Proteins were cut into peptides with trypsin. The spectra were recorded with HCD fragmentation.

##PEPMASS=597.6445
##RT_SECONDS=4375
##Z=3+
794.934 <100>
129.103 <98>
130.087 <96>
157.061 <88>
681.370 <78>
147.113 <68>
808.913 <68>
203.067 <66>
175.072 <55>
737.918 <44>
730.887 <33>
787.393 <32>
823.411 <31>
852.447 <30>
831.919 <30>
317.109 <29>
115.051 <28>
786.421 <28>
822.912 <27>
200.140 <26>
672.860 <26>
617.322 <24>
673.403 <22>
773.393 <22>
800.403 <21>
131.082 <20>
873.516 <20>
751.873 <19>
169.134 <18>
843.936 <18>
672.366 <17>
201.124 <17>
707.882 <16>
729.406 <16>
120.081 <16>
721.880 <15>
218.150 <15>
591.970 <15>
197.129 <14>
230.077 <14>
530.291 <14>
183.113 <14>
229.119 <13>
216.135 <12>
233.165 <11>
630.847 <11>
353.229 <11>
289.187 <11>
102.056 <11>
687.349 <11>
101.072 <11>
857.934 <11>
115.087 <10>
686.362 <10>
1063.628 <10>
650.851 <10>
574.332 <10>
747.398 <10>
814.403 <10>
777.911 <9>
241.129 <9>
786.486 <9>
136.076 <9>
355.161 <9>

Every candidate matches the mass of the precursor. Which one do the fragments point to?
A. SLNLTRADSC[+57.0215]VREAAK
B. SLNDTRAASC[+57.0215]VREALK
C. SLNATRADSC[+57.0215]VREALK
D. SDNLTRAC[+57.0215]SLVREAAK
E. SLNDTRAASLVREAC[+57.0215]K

Option: D; peptide: SDNLTRAC[+57.0215]SLVREAAK. b and y ions matched: 11 for A, 7 for B, 4 for C, 18 for D and 7 for E.

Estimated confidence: high, 99%
Explained peaks: imm(E) at 102.056 | y1-H2O at 129.103 | y1-NH3 at 130.087 | y1 at 147.113 | a2 at 175.072 | y2-H2O at 200.140 | y2-NH3 at 201.124 | b2 at 203.067 | y2 at 218.150 | int(DN) at 230.077 | y3 at 289.187 | b3 at 317.109 | y14+++ at 530.291 | y5 at 574.332 | p-NH3+++ at 591.970 | y11++ at 630.847 | y12-H2O++ at 672.366 | y12-NH3++ at 672.860 | y6 at 673.403 | y12++ at 681.370 | b6 at 687.349 | y13-NH3++ at 729.406 | y13++ at 737.918 | b13++ at 751.873 | y14-NH3++ at 786.421 | y7 at 786.486 | b14++ at 787.393 | y14++ at 794.934 | b15-NH3++ at 814.403 | b15++ at 822.912 | b15++ iso1 at 823.411 | y15-NH3++ at 843.936 | y15++ at 852.447 | y8 at 873.516